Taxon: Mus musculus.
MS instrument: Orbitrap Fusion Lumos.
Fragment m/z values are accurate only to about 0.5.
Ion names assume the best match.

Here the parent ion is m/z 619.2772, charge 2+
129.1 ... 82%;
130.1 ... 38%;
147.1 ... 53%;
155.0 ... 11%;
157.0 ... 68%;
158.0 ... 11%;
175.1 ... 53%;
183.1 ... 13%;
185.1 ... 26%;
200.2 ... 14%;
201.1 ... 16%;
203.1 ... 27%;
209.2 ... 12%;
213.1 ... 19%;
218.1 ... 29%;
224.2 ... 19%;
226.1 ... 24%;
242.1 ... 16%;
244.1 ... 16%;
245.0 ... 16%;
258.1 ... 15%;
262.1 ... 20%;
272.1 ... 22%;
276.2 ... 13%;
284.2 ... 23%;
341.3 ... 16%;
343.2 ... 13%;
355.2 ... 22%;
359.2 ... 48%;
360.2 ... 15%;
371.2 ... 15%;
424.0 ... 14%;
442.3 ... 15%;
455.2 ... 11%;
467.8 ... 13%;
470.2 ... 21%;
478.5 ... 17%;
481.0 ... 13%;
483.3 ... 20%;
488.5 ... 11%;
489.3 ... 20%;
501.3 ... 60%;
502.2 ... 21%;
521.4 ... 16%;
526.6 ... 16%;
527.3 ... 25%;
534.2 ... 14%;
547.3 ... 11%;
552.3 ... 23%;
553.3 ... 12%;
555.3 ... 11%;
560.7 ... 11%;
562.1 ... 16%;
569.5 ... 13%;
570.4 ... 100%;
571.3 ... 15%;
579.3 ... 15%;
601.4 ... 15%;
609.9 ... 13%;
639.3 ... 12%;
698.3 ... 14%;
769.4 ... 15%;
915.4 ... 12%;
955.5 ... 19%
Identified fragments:
570.4 precursor-H3PO4^2
129.1 y_1-H2O
157.0 a_2
501.3 y_5
147.1 y_1
218.1 y_2
185.1 b_2
552.3 b_6-H2O
502.2 y_5 13C
483.3 y_5-H2O
955.5 y_10-H3PO4
224.2 b_3-H2O
201.1 y_2-NH3
242.1 b_3
371.2 b_4
769.4 y_8-H3PO4
442.3 b_5
698.3 y_7-H3PO4
200.2 y_2-H2O
343.2 a_4
639.3 b_7-H3PO4
Best match: SPGEAKS[+79.9663]PGEAK
Certainty: high, 99%
Modifications: phosphorylation on S7
Elemental formula: C48H81N14O22P
Theoretical neutral mass: 1236.5387 Da
Error: +0.9 ppm
Species: Mus musculus
Residues whose order the peaks leave open: S1-P2, K6-S7, P8-E10